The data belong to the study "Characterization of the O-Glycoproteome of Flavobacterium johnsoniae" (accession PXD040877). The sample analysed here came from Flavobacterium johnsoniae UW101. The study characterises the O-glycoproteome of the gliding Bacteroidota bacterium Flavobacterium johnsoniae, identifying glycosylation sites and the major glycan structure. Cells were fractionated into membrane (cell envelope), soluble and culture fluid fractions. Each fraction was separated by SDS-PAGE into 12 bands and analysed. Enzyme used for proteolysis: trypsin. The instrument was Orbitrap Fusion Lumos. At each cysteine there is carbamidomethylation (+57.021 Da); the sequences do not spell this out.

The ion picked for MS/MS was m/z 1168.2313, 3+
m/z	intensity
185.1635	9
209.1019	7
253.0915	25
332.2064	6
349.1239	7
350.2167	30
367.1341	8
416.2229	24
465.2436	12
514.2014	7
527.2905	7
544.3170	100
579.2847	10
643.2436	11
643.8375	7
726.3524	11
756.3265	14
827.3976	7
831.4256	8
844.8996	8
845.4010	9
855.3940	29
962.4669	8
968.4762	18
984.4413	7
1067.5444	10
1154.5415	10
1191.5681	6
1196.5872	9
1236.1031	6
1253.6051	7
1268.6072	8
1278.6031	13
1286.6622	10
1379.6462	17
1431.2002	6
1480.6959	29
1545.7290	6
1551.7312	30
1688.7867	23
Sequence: VIHDNFEIVEGLM(ox)TTVHATTSTQMTADGPSRK (prob. 99%)
Molecular formula: C148H240N42O52S2 | Calculated monoisotopic mass: 3501.6868 Da | Error: -4.2 ppm | Explained intensity: 80% | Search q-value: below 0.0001 | Protein: Glyceraldehyde-3-phosphate dehydrogenase (Fjoh_4590, A5FB24)
Peak identities: 185.16 (a2), 209.10 (HA internal), 253.09 (HD internal), 332.21 (b3-H2O), 350.22 (b3), 367.13 (HDN internal), 465.24 (b4), 514.20 (HDNF internal), 527.29 (y5-NH3), 544.32 (y5), 579.28 (b5), 726.35 (b6), 827.40 (a7), 831.43 (y8), 844.90 (y16++), 845.40 (y16++ isotope), 855.39 (b7), 962.47 (y9), 968.48 (b8), 1067.54 (b9), 1191.57 (y11), 1196.59 (b10), 1253.61 (b11), 1278.60 (y12), 1379.65 (y13), 1480.70 (y14), 1551.73 (y15), 1688.79 (y16)